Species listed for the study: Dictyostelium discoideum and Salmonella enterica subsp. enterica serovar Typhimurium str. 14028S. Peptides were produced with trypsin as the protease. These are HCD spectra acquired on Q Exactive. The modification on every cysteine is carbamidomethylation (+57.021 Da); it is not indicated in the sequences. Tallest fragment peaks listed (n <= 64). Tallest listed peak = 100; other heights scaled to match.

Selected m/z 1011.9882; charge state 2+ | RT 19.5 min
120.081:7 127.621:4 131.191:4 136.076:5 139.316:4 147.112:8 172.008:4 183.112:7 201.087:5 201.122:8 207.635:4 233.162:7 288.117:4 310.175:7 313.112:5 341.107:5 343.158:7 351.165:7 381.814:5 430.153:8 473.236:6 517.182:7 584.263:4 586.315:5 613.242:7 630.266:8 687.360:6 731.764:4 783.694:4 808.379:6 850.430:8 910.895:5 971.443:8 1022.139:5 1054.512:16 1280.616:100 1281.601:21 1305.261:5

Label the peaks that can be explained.
147.112  y1
310.175  y2
473.236  y3
586.315  y4
687.360  y5
850.430  y6
1054.512  y8
1280.616  y10
201.122  b2
630.266  b6
183.112  b2-H2O
613.242  b6-NH3
201.087  int AE
288.117  int SAE
343.158  int NDL
430.153  int AEND
120.081  imm. F
136.076  imm. Y

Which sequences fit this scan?
ISAENDLPEGFYTLYYK
Probability: 0.99

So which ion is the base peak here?
Ion y10 is the peak at m/z 1280.616: the last 10 residues (PEGFYTLYYK), charge 1+.

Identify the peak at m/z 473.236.
You are looking at y3 at m/z 473.236, which corresponds to the last 3 residues (YYK), charge 1+.

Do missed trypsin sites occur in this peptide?
No site was missed.